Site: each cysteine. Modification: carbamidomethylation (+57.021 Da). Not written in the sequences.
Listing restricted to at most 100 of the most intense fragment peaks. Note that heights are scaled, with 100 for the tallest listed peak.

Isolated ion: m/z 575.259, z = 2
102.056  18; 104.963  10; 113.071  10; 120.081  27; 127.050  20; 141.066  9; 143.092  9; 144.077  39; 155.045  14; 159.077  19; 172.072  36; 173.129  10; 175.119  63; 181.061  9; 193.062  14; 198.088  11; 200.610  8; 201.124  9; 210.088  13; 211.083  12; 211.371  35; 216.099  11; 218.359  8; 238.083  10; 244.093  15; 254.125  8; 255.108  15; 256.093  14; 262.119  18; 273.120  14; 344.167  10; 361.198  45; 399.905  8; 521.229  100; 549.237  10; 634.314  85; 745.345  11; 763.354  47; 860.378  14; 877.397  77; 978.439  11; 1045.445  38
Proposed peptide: NGTNELCWR (confidence 0.99)
Modifications: only the fixed ones | Formula: C47H72N16O16S | Calculated monoisotopic mass: 1148.5033 Da | Protein: OmpA family protein (H16_A0788, Q0KDI6) | Protein positions: 47-55 | Precursor neutral mass: 1148.503 Da
Peaks accounted for:
  102.056 immonium E
  141.066 internal GT-H2O
  144.077 a2
  155.045 b2-NH3
  159.077 internal GT
  172.072 b2
  175.119 y1
  198.088 internal TN-H2O
  216.099 internal TN
  244.093 internal NE
  255.108 b3-H2O
  256.093 b3-NH3
  273.120 b3
  344.167 y2-NH3
  361.198 y2
  521.229 y3
  634.314 y4
  745.345 y5-H2O
  763.354 y5
  860.378 y6-NH3
  877.397 y6
  978.439 y7

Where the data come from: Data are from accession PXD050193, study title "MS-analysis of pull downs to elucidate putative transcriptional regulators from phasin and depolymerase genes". Species sampled: Cupriavidus necator H16. Promoter pull-down assays with crude protein extracts of a Ralstonia eutropha (Cupriavidus necator) H16-derived PHA copolymer-producing strain were used to find putative transcriptional regulators of the phasin gene phaP1 and the depolymerase genes phaZ3 and phaZ5. Extracts came from the growth phase (24 h, basal PHA) and the PHA-accumulation phase (72 h) on canola oil. Recorded for this sample: strain: Re2058/pCB113 (derived from H16); material: promoter pull-down eluate from crude protein extract; medium: mineral salts medium with canola oil and urea; treatment: promoter DNA pull-down. The digestion used trypsin. Mass spectrometer used: Q Exactive HF. These are deconvoluted peaks, so an ion of higher charge, the precursor included, can appear at its 1+ m/z.